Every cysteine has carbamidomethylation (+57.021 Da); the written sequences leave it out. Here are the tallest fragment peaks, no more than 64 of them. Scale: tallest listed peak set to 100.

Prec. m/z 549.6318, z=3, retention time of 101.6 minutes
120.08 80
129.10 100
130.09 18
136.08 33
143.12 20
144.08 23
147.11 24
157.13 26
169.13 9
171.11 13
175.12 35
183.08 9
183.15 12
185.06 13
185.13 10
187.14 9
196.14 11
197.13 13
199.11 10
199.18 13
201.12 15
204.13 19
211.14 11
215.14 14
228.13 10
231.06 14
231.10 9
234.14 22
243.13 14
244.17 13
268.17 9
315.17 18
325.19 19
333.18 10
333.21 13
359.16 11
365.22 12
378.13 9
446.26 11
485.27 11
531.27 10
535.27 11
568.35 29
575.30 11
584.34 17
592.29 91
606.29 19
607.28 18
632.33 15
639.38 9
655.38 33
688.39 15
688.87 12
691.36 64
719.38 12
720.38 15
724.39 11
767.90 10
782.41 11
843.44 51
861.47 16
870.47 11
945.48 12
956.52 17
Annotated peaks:
y1 +K 147.11
y2 +S 234.14
y3 +V 333.21
y5 +SD 535.27
y6 +G 592.29
y7 +V 691.36
y9 +GI 861.47
b3 +KAD 315.17
b5 +IG 485.27
b6 +V 584.34
b7 +A 655.38
b9 +MG 843.44
b10 +I 956.52
y1-H2O 129.10
y1-NH3 130.09
int(GVA) 228.13
int(VGSD) 359.16
What it could be:
* KADIGVAMGIVGSDVSK 99%
PTMs: none | Calculated monoisotopic mass: 1645.8709 Da | Share of listed intensity explained: 42% | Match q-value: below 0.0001 | Precursor neutral mass: 1645.874 Da | Order not fixed by the main ion series: K1-D3, I4-G5, S13-D14

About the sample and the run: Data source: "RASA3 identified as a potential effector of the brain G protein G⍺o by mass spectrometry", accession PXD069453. The sample was taken from Mus musculus. Conditions of this sample: material: whole brain lysate immunoprecipitate; treatment: anti-Gαo IP, GTPγS; dose: 100 µM nucleotide; extract: gel plug in-gel tryptic digest. Digest: trypsin. The peptides were measured on Q Exactive Plus.